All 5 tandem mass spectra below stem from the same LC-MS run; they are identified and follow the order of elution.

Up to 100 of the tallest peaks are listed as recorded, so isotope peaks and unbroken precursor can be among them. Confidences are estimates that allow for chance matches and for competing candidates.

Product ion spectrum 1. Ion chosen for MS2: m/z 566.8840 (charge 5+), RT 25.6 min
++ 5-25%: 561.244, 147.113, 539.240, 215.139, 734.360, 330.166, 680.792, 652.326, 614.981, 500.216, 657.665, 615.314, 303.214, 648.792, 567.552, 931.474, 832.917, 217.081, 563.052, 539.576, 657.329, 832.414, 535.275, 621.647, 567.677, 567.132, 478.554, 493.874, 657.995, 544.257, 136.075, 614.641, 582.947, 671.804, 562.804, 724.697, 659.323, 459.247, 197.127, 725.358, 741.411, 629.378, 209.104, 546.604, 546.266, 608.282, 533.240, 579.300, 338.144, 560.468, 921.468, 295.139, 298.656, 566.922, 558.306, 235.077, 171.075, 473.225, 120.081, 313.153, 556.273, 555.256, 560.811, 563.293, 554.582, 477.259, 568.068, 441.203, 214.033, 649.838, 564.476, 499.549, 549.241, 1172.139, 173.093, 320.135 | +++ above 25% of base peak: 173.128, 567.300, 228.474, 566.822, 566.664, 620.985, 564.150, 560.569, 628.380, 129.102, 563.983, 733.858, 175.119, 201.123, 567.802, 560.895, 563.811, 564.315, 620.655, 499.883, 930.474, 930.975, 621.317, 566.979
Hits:
- SLELDTPSQPVNNHHAHSHTPVEKR, 90%
Modified residues: none | Calculated mass: 2829.3907 Da | Intensity explained: 27% | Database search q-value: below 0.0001 | Source protein: Inhibitor of growth protein 3 (ING3, Q9NXR8) | Protein positions: 123-147
Assigned peaks:
m/z 173.128: a2
m/z 175.119: y1
m/z 201.123: b2
m/z 295.139: PSQ-H2O internal
m/z 303.214: y2
m/z 313.153: PSQ internal
m/z 330.166: b3
m/z 477.259: y8²⁺
m/z 620.655: y16³⁺
m/z 620.985: y16³⁺ M+1
m/z 621.317: y16³⁺ M+2
m/z 621.647: y16³⁺ M+3
m/z 628.380: y5
m/z 629.378: y5 M+1
m/z 649.838: y11²⁺
m/z 659.323: b6
m/z 724.697: y19³⁺
m/z 832.414: y14²⁺
m/z 832.917: y14²⁺ M+1
m/z 921.468: y16-H2O²⁺
m/z 930.474: y16²⁺
m/z 930.975: y16²⁺ M+1
m/z 931.474: y16²⁺ M+2

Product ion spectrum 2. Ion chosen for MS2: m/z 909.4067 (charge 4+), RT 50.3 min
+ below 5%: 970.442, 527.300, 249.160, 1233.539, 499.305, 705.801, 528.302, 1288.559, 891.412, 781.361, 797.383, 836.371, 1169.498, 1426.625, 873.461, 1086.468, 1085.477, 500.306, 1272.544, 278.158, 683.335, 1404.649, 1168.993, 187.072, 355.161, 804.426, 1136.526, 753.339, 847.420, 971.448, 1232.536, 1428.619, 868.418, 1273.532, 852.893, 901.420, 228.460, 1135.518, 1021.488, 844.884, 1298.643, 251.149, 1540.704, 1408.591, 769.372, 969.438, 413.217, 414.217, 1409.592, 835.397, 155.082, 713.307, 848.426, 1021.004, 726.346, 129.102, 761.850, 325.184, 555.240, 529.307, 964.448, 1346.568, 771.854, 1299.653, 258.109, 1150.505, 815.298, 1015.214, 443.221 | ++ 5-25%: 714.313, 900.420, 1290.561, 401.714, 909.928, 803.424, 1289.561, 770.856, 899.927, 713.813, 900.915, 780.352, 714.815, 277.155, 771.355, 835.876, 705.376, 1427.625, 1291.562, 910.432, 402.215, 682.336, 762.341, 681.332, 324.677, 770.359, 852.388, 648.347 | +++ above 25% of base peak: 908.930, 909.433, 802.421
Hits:
- VGPADDGPAPSGEEEGEGGGEAGGKEPAADAAPGPSAAFR, 90%
Modified residues: none | Calculated mass: 3633.6092 Da | Intensity explained: 24% | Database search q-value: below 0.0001 | Source protein: General transcription factor 3C polypeptide 4 (GTF3C4, Q9UKN8) | Protein positions: 9-48
Assigned peaks:
m/z 129.102: a2
m/z 258.109: GEA internal
m/z 324.677: y6²⁺
m/z 325.184: b4
m/z 355.161: PAAD internal
m/z 401.714: y8²⁺
m/z 402.215: y8²⁺ M+1
m/z 555.240: b6
m/z 648.347: y6
m/z 705.376: y7
m/z 762.341: b9-H2O
m/z 780.352: b9
m/z 781.361: b9 M+1
m/z 802.421: y8
m/z 803.424: y8 M+1
m/z 804.426: y8 M+2
m/z 873.461: y9
m/z 964.448: b11
m/z 1021.004: y23²⁺
m/z 1150.505: b13
m/z 1168.993: b26²⁺
m/z 1169.498: b26²⁺ M+1
m/z 1288.559: b29²⁺
m/z 1298.643: y14
m/z 1299.653: y14 M+1
m/z 1408.591: b15
m/z 1409.592: b15 M+1
m/z 1540.704: y34²⁺

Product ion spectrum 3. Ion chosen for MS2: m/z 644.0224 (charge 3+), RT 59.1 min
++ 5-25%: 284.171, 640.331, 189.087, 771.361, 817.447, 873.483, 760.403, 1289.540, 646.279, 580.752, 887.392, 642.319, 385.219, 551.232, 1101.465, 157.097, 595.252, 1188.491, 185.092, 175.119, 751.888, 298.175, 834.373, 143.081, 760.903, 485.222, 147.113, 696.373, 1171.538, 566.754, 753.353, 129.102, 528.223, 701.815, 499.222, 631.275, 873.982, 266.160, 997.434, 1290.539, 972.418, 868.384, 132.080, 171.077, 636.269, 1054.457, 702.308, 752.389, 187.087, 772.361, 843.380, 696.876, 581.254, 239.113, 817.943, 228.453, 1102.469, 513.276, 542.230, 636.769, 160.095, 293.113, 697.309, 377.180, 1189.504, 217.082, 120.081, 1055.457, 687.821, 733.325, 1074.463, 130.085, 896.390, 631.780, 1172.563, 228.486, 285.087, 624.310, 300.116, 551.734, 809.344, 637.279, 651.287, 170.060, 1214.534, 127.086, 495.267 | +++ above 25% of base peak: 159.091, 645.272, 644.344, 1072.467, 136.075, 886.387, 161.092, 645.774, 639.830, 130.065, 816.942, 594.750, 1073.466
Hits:
- SPLLQLPHIEEDNLRR, 90%
Modified residues: none | Calculated mass: 1929.0432 Da | Intensity explained: 18% | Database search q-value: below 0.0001 | Source protein: Translocation protein SEC63 homolog (SEC63, Q9UGP8) | Protein positions: 382-397
Assigned peaks:
m/z 157.097: a2
m/z 175.119: y1
m/z 185.092: b2
m/z 298.175: b3
m/z 639.830: y10²⁺
m/z 640.331: y10²⁺ M+1
m/z 696.373: y11²⁺
m/z 696.876: y11²⁺ M+1
m/z 751.888: y12-NH3²⁺
m/z 752.389: y12-NH3²⁺ M+1
m/z 760.403: y12²⁺
m/z 760.903: y12²⁺ M+1
m/z 816.942: y13²⁺
m/z 817.447: y13²⁺ M+1
m/z 817.943: y13²⁺ M+2
m/z 873.483: y14²⁺
m/z 873.982: y14²⁺ M+1

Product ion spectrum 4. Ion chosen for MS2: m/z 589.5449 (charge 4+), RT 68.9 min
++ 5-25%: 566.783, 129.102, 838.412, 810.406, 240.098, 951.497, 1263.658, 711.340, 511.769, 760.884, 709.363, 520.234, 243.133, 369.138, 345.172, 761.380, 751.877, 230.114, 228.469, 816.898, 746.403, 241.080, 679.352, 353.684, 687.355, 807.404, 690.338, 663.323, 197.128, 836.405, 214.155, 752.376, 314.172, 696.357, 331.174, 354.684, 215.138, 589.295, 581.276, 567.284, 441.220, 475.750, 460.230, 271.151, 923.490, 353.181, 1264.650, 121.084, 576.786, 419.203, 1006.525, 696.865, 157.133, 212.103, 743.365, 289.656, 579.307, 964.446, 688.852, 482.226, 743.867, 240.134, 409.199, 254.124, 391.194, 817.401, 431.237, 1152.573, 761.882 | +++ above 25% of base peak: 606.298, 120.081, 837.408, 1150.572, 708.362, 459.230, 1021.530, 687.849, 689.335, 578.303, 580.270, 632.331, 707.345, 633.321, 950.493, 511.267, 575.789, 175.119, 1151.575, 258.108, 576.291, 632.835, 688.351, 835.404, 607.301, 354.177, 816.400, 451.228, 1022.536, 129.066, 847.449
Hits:
- NRTSFTQEQIEALEKEFER, 99%
Modified residues: none | Calculated mass: 2354.1503 Da | Intensity explained: 79% | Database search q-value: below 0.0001 | Source protein: Paired box protein Pax-6 (PAX6, P26367) | Protein positions: 213-231
Assigned peaks:
m/z 120.081: immonium F
m/z 121.084: immonium F M+1
m/z 175.119: y1
m/z 212.103: TQ-H2O internal
m/z 215.138: IE-CO internal
m/z 230.114: TQ internal
m/z 240.098: QE-H2O internal
m/z 243.133: IE internal
m/z 254.124: b2-NH3
m/z 258.108: QE internal
m/z 271.151: b2
m/z 314.172: IEA internal
m/z 345.172: b6-H2O²⁺
m/z 354.177: b6²⁺
m/z 409.199: b7-H2O²⁺
m/z 431.237: a4
m/z 441.220: b4-H2O
m/z 451.228: y3
m/z 459.230: b4
m/z 460.230: b4 M+1
m/z 475.750: y7²⁺
m/z 511.267: y8²⁺
m/z 511.769: y8²⁺ M+1
m/z 566.783: y9-H2O²⁺
m/z 567.284: y9-H2O²⁺ M+1
m/z 575.789: y9²⁺
m/z 576.291: y9²⁺ M+1
m/z 578.303: a5
m/z 579.307: a5 M+1
m/z 580.270: y4
m/z 581.276: y4 M+1
m/z 606.298: b5
m/z 607.301: b5 M+1
m/z 632.331: y10²⁺
m/z 632.835: y10²⁺ M+1
m/z 679.352: a6
m/z 687.355: y11-H2O²⁺
m/z 687.849: y11-NH3²⁺
m/z 688.351: y11-NH3²⁺ M+1
m/z 688.852: y11-NH3²⁺ M+2
m/z 689.335: b6-H2O
m/z 690.338: b6-H2O M+1
m/z 696.357: y11²⁺
m/z 696.865: y11²⁺ M+1
m/z 707.345: b6
m/z 708.362: y5
m/z 709.363: y5 M+1
m/z 751.877: y12-H2O²⁺
m/z 752.376: y12-H2O²⁺ M+1
m/z 760.884: y12²⁺
m/z 761.380: y12²⁺ M+1
m/z 761.882: y12²⁺ M+2
m/z 807.404: a7
m/z 816.400: y13-NH3²⁺
m/z 816.898: y13-NH3²⁺ M+1
m/z 817.401: y13-NH3²⁺ M+2
m/z 835.404: b7
m/z 836.405: b7 M+1
m/z 837.408: y6
m/z 838.412: y6 M+1
m/z 950.493: y7
m/z 951.497: y7 M+1
m/z 964.446: b8
m/z 1021.530: y8
m/z 1022.536: y8 M+1
m/z 1150.572: y9
m/z 1151.575: y9 M+1
m/z 1152.573: y9 M+2
m/z 1263.658: y10

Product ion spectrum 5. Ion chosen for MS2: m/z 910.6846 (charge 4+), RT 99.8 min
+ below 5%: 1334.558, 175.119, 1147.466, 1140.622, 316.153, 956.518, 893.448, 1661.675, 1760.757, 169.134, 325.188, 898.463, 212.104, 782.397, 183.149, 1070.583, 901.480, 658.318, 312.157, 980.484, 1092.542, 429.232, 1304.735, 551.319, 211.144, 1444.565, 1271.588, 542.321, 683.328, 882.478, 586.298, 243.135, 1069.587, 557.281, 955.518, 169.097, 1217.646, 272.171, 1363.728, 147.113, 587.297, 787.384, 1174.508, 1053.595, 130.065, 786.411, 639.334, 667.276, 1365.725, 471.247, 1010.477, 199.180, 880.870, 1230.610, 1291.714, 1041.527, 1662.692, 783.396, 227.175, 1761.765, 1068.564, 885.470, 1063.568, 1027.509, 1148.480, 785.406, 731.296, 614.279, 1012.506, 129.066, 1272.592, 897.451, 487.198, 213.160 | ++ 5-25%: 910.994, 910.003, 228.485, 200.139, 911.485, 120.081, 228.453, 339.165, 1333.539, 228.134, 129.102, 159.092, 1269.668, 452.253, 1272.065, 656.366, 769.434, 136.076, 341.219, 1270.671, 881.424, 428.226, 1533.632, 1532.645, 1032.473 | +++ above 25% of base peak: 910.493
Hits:
- NLLTDVLLESPVDGWQVVEAQGEDNMETEHGSK, 90%
Modified residues: none | Calculated mass: 3638.7046 Da | Intensity explained: 24% | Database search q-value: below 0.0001 | Source protein: Condensin-2 complex subunit G2 (NCAPG2, Q86XI2) | Protein positions: 56-88
Assigned peaks:
m/z 129.102: y1-H2O
m/z 147.113: y1
m/z 159.092: immonium W
m/z 200.139: a2
m/z 228.134: b2
m/z 312.157: PVD internal
m/z 316.153: TDV internal
m/z 341.219: b3
m/z 428.226: y4
m/z 429.232: LTDV internal
m/z 487.198: DGWQ internal
m/z 639.334: b6-NH3
m/z 656.366: b6
m/z 658.318: y6
m/z 667.276: y12²⁺
m/z 731.296: y13²⁺
m/z 769.434: b7
m/z 880.870: y16²⁺
m/z 1147.466: y10
m/z 1271.588: y23²⁺
m/z 1333.539: y12
m/z 1444.565: y13-NH3
m/z 1532.645: y14
m/z 1661.675: y15
m/z 1662.692: y15 M+1
m/z 1760.757: y16
m/z 1761.765: y16 M+1

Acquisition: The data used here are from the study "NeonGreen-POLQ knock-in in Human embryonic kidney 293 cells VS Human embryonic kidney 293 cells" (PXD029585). The biological source of the sample is Homo sapiens. Experimental condition: strain: HEK-293T; material: nuclear extract; extract: mNeonGreen-Trap immunoprecipitation. Enzymatic digestion was performed using trypsin. Instrument used: Orbitrap Exploris 480. Fragmentation used: HCD.